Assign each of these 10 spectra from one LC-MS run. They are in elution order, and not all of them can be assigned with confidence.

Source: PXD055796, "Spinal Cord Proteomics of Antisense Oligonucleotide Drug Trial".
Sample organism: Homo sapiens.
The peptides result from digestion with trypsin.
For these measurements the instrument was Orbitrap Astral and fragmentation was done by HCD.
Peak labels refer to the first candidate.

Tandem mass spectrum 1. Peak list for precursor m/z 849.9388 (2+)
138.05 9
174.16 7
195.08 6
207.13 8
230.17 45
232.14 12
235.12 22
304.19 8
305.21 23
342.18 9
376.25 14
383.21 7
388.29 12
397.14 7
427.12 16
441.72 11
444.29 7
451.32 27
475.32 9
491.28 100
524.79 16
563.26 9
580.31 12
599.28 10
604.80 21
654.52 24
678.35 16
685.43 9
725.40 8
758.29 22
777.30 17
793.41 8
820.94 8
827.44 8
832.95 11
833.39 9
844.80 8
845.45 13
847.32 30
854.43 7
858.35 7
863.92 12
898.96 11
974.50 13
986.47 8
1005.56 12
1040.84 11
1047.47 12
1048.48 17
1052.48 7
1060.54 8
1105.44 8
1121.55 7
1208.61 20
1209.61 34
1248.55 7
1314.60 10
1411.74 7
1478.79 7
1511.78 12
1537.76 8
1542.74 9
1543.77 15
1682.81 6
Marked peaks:
491.28	b2
451.32	y1
305.21	intact tag
758.29	int. PHEC(cam)YA
604.80	y7 2+
1208.61	y7
376.25	b1
974.50	y5
845.45	y4
685.43	y3
827.44	y4-H2O
725.40	b4
854.43	b5
1248.55	b8
Best hit: (tmtpro)-ADPHEC(cam)YAK(tmtpro)
Confidence in the match: very high, 99%
Modifications: a TMTpro tag on the N-terminus, carbamidomethylation on C6 and a TMTpro tag on K9
Mass error: -3.6 ppm
Protein match: Albumin (ALB, P02768)
Stretches of unproven order: P3-H4, Y7-A8

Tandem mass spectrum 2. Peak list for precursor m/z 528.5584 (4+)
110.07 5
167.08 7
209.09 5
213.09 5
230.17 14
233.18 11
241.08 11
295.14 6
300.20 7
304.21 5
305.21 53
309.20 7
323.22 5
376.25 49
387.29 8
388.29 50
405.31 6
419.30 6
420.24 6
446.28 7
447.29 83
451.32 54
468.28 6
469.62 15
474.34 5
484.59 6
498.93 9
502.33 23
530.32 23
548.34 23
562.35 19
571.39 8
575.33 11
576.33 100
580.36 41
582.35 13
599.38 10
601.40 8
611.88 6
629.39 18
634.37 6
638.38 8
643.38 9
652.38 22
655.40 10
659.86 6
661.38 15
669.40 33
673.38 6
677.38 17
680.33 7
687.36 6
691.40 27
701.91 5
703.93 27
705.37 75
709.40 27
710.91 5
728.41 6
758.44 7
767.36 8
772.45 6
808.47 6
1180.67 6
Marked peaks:
576.33	b3
447.29	b2
705.37	b4
451.32	y1
305.21	intact tag
376.25	b1
580.36	y2
709.40	y3
691.40	y3-H2O
703.93	y7 2+
502.33	int. S(-h2o)K(tmtpro)
548.34	a3
652.38	b7 2+
562.35	y2-H2O
677.38	a4
469.62	y7 3+
599.38	int. PS(-h2o)K(tmtpro)
655.40	y6 2+
643.38	b7-H2O 2+
601.40	int. S(-h2o)K(tmtpro)V
167.08	int. PS(-h2o)
808.47	y4
687.36	b4-H2O
611.88	y5-H2O 2+
474.34	int. S(-h2o)K(tmtpro)-CO
701.91	b8 2+
Best hit: (tmtpro)-AAEEPS(-h2o)K(tmtpro)VEEK(tmtpro)
Confidence in the match: moderate, 75%
Competing matches: (tmtpro)-AAEEPSK(tmtpro)VE(-h2o)EK(tmtpro) - very low, 10%
The peaks do not settle the modification site.
Protein match: Myristoylated alanine-rich C-kinase substrate (MARCKS, P29966)

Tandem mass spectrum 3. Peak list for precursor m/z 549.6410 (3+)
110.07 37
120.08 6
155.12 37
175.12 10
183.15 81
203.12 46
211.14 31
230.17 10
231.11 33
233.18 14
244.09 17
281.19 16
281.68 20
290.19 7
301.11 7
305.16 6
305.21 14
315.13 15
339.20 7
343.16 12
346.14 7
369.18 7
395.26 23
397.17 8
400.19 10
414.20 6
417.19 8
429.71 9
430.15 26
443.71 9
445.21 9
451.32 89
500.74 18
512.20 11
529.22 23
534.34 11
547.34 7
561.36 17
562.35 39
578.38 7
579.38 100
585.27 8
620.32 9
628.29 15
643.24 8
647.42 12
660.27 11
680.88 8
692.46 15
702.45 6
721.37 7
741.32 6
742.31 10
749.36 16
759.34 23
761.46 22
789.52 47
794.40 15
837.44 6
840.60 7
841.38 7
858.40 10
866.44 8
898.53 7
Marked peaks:
579.38	y2
451.32	y1
183.15	int. PI-CO
789.52	y4
203.12	a2
562.35	y2-NH3
231.11	b2
211.14	int. PI
430.15	int. DANE
759.34	b7
395.26	y4 2+
281.68	y2-NH3 2+
244.09	int. NE
561.36	y2-H2O
692.46	y3
315.13	int. ANE
305.21	intact tag
343.16	int. NEV
400.19	int. VDAN
742.31	b7-NH3
858.40	b8
445.21	b4
301.11	int. DAN
346.14	int. MVD
841.38	b8-NH3
339.20	int. PIQ
290.19	y2 2+
414.20	int. ANEV
741.32	b7-H2O
Best hit: VMVDANEVPIQK(tmtpro)
Confidence in the match: very high, 99%
Modifications: a TMTpro tag on K12
Mass error: -1.3 ppm
Protein match: Glycine amidinotransferase, mitochondrial (GATM, P50440)
Stretches of unproven order: V1-M2, V3-D4, A5-E7

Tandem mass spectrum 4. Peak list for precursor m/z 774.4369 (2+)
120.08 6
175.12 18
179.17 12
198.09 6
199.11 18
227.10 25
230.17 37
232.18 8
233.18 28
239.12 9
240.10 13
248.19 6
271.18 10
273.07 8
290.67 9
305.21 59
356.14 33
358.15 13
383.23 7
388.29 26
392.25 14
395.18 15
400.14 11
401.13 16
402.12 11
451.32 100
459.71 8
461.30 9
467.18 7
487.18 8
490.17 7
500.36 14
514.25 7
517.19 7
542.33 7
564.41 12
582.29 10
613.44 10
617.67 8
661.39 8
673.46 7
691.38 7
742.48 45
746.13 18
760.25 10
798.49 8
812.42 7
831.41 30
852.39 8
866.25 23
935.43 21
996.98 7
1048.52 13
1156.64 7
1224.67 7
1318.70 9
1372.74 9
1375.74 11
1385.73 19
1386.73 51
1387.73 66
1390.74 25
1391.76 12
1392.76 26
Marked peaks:
305.21	intact tag
742.48	y6
935.43	b6
175.12	y1
500.36	y4
392.25	b1
1048.52	b7
271.18	y2-NH3
613.44	y5
691.38	b4
1156.64	y10
Best hit: (tmtpro)-SGNQDEILVIR
Confidence in the match: high, 85%
Modifications: a TMTpro tag on the N-terminus
Mass error: -3.0 ppm
Protein match: Dynamin-1 (DNM1, Q05193)
Stretches of unproven order: G2-Q4, L8-I10

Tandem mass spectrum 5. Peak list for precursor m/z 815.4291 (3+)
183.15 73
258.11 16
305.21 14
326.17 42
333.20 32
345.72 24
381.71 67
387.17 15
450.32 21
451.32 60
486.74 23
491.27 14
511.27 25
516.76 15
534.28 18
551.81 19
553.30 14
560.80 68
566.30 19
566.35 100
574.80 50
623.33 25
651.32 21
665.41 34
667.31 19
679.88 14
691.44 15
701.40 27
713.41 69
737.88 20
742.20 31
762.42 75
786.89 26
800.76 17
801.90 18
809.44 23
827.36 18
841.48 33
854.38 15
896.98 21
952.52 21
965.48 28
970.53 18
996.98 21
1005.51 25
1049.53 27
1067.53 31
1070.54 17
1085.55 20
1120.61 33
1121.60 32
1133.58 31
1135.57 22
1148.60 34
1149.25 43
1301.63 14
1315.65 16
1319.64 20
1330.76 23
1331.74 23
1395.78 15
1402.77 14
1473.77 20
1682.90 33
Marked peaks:
566.35	y2
762.42	b3
713.41	y3
381.71	b3 2+
451.32	y1
574.80	b7 2+
326.17	int. PID
1148.60	b7
1120.61	a7
841.48	y4
1067.53	y6-H2O
1049.53	b6
623.33	b8 2+
996.98	b14 2+
1085.55	y6
1473.77	b10
566.30	b7-NH3 2+
801.90	b11 2+
970.53	y5
258.11	int. EQ
516.76	b6-NH3 2+
305.21	intact tag
679.88	b9 2+
Best hit: (tmtpro)-WRN(deam)GETVPIDEQFDK(tmtpro) isolated at M+1
Confidence in the match: low, 60%

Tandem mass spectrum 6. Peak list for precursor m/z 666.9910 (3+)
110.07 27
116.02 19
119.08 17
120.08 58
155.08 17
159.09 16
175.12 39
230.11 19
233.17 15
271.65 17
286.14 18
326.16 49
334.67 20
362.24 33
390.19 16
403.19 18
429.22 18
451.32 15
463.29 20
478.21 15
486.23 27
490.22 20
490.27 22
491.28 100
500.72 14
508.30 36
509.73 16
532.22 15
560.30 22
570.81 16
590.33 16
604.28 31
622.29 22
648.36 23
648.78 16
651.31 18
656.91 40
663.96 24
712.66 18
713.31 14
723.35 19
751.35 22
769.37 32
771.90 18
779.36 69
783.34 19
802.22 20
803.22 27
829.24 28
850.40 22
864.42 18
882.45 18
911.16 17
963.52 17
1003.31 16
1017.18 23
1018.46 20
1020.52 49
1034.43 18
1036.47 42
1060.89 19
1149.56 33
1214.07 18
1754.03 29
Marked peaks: -
Best hit: unidentified

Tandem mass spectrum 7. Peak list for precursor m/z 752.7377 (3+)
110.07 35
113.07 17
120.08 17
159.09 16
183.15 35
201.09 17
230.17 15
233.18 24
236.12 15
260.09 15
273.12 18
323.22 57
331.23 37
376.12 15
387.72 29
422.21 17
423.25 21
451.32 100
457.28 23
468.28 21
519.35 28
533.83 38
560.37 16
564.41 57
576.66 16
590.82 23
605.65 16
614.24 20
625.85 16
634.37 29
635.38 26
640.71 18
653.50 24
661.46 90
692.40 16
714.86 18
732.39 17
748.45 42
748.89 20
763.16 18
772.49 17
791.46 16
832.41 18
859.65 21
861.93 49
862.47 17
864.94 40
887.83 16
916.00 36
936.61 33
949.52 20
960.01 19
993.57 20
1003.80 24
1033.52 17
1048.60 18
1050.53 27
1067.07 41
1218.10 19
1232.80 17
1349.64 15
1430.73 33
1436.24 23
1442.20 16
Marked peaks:
451.32	y1
661.46	y3
564.41	y2
331.23	y3 2+
634.37	b3
387.72	b4-NH3 2+
519.35	b2
1050.53	b7
1033.52	b7-NH3
772.49	y4-H2O
791.46	b4
260.09	int. SGD
376.12	int. DME
Best hit: (tmtpro)-TLDR(cit)SGDLGDMEPLK(tmtpro)
Confidence in the match: high, 90%
Modifications: a TMTpro tag on the N-terminus, citrullination on R4 and a TMTpro tag on K15
Mass error: -2.3 ppm
Protein match: Catenin delta-1 (CTNND1, O60716)
Stretches of unproven order: T1-L2, S5-D7, L8-E12

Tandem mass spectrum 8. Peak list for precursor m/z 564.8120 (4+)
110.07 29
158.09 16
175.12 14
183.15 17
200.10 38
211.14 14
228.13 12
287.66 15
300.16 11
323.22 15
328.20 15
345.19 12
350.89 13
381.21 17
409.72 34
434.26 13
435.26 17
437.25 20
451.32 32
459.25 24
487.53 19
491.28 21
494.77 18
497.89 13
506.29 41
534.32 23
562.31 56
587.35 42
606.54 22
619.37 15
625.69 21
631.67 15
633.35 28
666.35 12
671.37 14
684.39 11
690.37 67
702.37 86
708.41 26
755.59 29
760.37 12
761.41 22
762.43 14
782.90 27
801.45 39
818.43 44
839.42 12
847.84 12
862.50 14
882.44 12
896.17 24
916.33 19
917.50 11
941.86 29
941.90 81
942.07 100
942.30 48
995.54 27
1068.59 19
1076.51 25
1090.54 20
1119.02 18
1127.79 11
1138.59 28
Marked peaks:
702.37	y6
690.37	b5
562.31	b3
818.43	b7
587.35	y5
506.29	y9 2+
801.45	y7
200.10	int. GAA
633.35	b4
534.32	a3
761.41	b6
491.28	b2
1068.59	y10
158.09	y1-NH3
175.12	y1
434.26	b1
228.13	int. AGV
300.16	int. GEL
917.50	b8
Best hit: (tmtpro)-EGAAGAGVAQAGPLVDGELLR isolated at M+1
Confidence in the match: very high, 99%
Modifications: a TMTpro tag on the N-terminus
Protein match: GRIP1-associated protein 1 (GRIPAP1, Q4V328)
Stretches of unproven order: A9-A11, P13-L14, G17-L20

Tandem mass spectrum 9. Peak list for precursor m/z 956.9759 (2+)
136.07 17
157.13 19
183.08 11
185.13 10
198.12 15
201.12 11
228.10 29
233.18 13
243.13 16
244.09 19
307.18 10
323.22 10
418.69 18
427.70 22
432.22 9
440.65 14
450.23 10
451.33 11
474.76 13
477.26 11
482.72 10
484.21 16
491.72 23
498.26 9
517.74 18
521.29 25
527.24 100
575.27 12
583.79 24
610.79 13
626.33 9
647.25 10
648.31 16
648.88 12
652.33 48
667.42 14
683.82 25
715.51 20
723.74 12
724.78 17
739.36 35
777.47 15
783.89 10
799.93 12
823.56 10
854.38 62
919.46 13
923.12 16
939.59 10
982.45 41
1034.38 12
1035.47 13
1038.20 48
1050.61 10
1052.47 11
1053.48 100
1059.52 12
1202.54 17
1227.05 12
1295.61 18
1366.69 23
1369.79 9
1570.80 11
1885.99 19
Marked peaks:
1053.48	b7
854.38	b5
652.33	b3
982.45	b6
739.36	b4
521.29	b2
1295.61	b9
1035.47	b7-H2O
Best hit: (tmtpro)-DTMSDQALEALSASLG
Confidence in the match: high, 90%
Modifications: a TMTpro tag on the N-terminus
Mass error: -2.5 ppm
Protein match: Calpastatin (CAST, P20810)
Stretches of unproven order: D1-T2, L8-E9, A10-G16

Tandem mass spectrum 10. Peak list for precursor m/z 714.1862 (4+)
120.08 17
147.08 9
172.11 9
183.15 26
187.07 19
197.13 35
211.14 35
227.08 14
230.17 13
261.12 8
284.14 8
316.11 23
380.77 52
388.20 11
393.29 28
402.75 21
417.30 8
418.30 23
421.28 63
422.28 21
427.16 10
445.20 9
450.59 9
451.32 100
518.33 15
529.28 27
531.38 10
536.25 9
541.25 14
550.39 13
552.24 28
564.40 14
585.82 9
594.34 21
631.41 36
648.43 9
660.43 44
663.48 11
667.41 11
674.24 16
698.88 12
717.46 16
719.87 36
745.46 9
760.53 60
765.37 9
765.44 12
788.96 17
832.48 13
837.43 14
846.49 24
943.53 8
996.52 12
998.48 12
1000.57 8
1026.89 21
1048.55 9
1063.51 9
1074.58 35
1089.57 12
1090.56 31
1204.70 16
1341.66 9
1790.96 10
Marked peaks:
451.32	y1
421.28	int. PPII
760.53	y4
380.77	y4 2+
631.41	b3
1074.58	b7
120.08	immonium F
717.46	a4
518.33	b2
564.40	y2
832.48	b5
667.41	int. PLFPVI
663.48	y3
745.46	b4
943.53	b6-NH3
Best hit: (tmtpro)-NVLNSQNLQPPIIPLFPVIK(tmtpro) isolated at M+1
Confidence in the match: high, 90%
Modifications: a TMTpro tag on the N-terminus and a TMTpro tag on K20
Protein match: Rap guanine nucleotide exchange factor 2 (RAPGEF2, Q9Y4G8)
Stretches of unproven order: N1-V2, Q6-N7, L8-F16